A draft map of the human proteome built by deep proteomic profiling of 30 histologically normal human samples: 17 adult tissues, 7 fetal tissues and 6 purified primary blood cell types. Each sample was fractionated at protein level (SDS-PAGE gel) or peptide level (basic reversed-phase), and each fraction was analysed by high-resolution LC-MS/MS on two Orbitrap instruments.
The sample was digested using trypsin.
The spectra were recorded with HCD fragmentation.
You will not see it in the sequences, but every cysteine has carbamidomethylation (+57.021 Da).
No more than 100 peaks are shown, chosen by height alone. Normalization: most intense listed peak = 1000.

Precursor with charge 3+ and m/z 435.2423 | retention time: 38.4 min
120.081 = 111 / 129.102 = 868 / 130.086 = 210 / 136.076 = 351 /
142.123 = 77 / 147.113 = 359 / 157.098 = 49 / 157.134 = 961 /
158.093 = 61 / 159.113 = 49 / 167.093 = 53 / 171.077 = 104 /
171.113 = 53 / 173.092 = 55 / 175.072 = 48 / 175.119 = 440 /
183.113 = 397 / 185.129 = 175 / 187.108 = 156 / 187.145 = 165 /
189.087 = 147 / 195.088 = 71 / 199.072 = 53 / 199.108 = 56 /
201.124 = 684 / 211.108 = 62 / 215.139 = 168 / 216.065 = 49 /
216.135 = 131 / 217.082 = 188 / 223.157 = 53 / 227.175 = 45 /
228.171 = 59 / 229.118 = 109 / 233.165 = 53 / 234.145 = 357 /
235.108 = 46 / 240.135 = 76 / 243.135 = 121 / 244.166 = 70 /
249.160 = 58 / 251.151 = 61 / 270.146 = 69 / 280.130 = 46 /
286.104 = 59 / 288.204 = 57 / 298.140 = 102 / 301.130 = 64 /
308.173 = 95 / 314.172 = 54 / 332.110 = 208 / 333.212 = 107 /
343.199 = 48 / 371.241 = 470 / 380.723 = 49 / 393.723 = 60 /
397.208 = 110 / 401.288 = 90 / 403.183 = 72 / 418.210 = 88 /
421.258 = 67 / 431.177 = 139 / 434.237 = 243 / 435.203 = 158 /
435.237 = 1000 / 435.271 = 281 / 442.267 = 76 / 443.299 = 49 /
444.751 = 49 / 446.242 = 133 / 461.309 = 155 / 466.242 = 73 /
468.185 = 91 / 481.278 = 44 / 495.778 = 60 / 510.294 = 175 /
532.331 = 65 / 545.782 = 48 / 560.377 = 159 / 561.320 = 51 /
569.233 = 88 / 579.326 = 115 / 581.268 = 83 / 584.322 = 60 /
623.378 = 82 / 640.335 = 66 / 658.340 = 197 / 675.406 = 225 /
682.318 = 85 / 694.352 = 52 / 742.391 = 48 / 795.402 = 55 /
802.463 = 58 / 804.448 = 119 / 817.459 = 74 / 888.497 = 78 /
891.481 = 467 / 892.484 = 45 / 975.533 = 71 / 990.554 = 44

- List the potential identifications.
  ALEVSEDVKVSK, 99%

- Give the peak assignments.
  157.134 [a2], 129.102 [y1-18], 891.481 [y8], 147.113 [y1], 234.145 [y2], 675.406 [y6], 130.086 [y1-17], 332.110 [int. SED], 185.129 [b2], 560.377 [y5], 461.309 [y4], 431.177 [int. VSED], 446.242 [y8^2], 216.135 [y2-18], 804.448 [y7], 333.212 [y3], 442.267 [int. DVKV], 495.778 [y9^2], 393.723 [y7-18^2], 314.172 [b3], 443.299 [y4-18], 343.199 [int. DVK], 892.484 [y8 isotope], 990.554 [y9]

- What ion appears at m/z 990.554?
  m/z 990.554: y9, the last 9 residues (VSEDVKVSK), charge 1+.

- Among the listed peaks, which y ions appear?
  y1, y2, y3, y4, y5, y6, y7, y8 and y9.

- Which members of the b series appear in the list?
  b2 and b3.